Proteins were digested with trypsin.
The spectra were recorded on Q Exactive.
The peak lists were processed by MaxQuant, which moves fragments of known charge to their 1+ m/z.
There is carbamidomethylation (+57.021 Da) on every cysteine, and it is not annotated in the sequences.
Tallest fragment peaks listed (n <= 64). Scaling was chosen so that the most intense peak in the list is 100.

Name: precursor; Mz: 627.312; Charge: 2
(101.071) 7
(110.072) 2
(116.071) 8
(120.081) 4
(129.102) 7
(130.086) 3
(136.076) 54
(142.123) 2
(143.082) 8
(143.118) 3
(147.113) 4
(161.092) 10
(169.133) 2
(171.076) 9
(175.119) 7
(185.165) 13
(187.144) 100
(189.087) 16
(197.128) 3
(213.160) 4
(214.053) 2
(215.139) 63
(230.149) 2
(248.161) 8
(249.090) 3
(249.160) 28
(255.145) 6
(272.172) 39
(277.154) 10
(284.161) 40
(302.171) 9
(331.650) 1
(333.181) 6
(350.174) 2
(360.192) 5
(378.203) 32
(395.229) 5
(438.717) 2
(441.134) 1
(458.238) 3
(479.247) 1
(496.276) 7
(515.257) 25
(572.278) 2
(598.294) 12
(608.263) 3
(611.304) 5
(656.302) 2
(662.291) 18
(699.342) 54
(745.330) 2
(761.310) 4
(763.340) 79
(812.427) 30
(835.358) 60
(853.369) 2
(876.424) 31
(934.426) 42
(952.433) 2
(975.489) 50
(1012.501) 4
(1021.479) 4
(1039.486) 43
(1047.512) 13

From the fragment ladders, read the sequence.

The precursor appears at m/z 627.312 with charge 2+; its neutral mass is 1252.609 Da.

Beginning at water plus a proton (19.018), read the y ions from the C-terminus:
y1 175.119: +156.101 = R
y2 272.172: +97.053 = P
y ion 458.238: +186.066 = a gap consistent with W, or A + D, or E + G
y ion 515.257: +57.019 = G
y ion 662.291: +147.034 = M(+15.99)
y ion 763.340: +101.049 = T
y ion 876.424: +113.084 = L/I
y ion 1039.486: +163.062 = Y
Difference between MH+ and the last y ion: 214.13 = a gap consistent with L/I + T

b series, read from the N-terminus, starting from a proton (1.007):
b2 215.139: +214.132 = a gap consistent with L/I + T
b3 378.203: +163.064 = Y

Result: (214.132 Da)YLTM[Oxidation]G(186.066 Da)PR, incomplete where a mass is shown. L = Leu or Ile.

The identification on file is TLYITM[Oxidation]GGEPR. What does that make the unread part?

TL accounts for the 214.132 gap (calc. 214.132).
GE accounts for the 186.066 gap (calc. 186.064).
Peptide mass: 1252.612 Da (calculated).

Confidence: 99%
Peaks accounted for:
mz,ion
136.08,Imm-Y
175.12,y1
187.14,a2
197.13,b2-H2O
215.14,b2
249.09,int TM[Oxidation]
249.16,int LY-CO
255.15,y2-NH3
272.17,y2
277.15,int LY
331.65,y6++
360.19,b3-H2O
378.20,b3
438.72,y8++
458.24,y4
515.26,y5
598.29,y6-CH4SO
662.29,y6
699.34,y7-CH4SO
745.33,y7-H2O
763.34,y7
812.43,y8-CH4SO
876.42,y8
975.49,y9-CH4SO
1021.48,y9-H2O
1039.49,y9